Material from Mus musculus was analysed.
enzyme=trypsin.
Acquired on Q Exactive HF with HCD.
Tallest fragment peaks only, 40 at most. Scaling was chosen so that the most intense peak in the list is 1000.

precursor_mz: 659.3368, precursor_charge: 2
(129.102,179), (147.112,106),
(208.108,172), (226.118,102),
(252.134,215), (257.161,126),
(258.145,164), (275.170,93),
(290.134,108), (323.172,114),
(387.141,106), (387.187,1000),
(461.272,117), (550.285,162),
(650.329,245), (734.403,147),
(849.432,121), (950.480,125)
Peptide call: QPAATDSSVSVQK (confidence 99%)
Formula: C54H92N16O22; Calculated monoisotopic mass: 1316.6572 Da; Precursor mass error: +1.4 ppm; Bond coverage: 7 of 12; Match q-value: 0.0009; Termini: one end was not made by the enzyme
Marked peaks:
(129.102,179) (y1-H2O), (147.112,106) (y1),
(208.108,172) (b2-H2O), (226.118,102) (b2),
(252.134,215) (unknown), (257.161,126) (y2-H2O),
(258.145,164) (y2-NH3), (275.170,93) (y2),
(290.134,108) (unknown), (323.172,114) (unknown),
(387.141,106) (unknown), (387.187,1000) (unknown),
(461.272,117) (y4), (550.285,162) (unknown),
(650.329,245) (precursor-H2O^2+), (734.403,147) (y7),
(849.432,121) (y8), (950.480,125) (y9)